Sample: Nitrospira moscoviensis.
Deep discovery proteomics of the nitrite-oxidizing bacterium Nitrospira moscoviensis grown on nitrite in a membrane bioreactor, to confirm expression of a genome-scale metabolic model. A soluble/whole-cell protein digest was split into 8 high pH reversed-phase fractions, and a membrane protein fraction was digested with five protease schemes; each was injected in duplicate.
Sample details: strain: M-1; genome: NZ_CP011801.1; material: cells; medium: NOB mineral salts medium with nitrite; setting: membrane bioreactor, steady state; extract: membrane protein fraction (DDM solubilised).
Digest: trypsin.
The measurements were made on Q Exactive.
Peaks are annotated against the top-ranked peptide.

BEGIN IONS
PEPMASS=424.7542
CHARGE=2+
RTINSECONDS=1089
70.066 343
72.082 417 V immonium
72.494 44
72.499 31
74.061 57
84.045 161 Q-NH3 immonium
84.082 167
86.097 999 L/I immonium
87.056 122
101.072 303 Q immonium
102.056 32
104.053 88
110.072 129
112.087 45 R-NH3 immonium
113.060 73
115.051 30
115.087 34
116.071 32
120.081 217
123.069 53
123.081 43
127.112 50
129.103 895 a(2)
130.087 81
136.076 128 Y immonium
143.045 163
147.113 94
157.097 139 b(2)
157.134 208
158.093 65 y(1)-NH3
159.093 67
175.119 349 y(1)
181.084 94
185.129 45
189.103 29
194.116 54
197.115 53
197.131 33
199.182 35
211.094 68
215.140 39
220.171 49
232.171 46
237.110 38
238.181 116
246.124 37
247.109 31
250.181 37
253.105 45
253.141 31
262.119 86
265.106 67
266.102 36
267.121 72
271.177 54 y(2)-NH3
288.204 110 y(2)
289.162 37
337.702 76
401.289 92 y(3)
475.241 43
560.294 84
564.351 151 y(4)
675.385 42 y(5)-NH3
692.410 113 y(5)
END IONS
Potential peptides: {"GVQYLLR": "confident, 98%"}
Mods: none | Monoisotopic mass: 847.4916 Da | Mass error: +2.7 ppm | Matched intensity: 53% | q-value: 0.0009 | Source protein: Squalene--hopene cyclase (shc, A0A0K2G895) | Position in protein: 650-656